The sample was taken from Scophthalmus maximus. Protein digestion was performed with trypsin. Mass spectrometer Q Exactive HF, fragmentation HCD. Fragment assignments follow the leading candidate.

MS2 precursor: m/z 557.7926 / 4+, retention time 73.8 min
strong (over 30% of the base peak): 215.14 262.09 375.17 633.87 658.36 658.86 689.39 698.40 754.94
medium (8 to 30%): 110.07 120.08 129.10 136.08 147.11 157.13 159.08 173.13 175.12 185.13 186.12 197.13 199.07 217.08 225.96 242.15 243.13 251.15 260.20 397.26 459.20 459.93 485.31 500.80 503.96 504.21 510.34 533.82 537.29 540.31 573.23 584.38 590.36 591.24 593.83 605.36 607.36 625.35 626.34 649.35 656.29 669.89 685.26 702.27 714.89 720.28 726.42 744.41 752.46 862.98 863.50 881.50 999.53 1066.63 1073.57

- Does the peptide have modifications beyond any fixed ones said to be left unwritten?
  Yes, it is modified: oxidation on M1 and carbamidomethylation on K11.

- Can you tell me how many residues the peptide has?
  The peptide is 18 residues long.

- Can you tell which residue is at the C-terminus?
  Lysine (K)

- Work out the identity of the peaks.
  147.11	y(1) +K
260.20	y(2) +L
397.26	y(3) +H
510.34	y(4) +I
752.46	y(6) +EL
881.50	y(7) +E
1066.63	y(8) +K(cam)
533.82	y(8)(2+)
590.36	y(9)(2+) +L
633.87	y(10)(2+) +S
698.40	y(11)(2+) +E
754.94	y(12)(2+) +I
862.98	y(14)(2+) +SE
262.09	b(2) +M(ox)N
375.17	b(3) +L
504.21	b(4) +E
591.24	b(5) +S
720.28	b(6) +E
129.10	y(1)-H2O
863.50	y(7)-H2O
689.39	y(11)-H2O(2+)
573.23	b(5)-H2O
656.29	b(6)-CH4SO
702.27	b(6)-H2O
199.07	internal ES-H2O
215.14	internal LE-CO
217.08	internal ES
243.13	internal LE
251.15	internal IH
110.07	imm. H

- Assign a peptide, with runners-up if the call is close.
  1) M(ox)NLESEIESLK(cam)EELIHLK (fairly confident)

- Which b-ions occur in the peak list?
  b2, b3, b4, b5 and b6.

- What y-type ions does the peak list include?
  y1, y2, y3, y4, y6, y7, y8, y9, y10, y11, y12 and y14.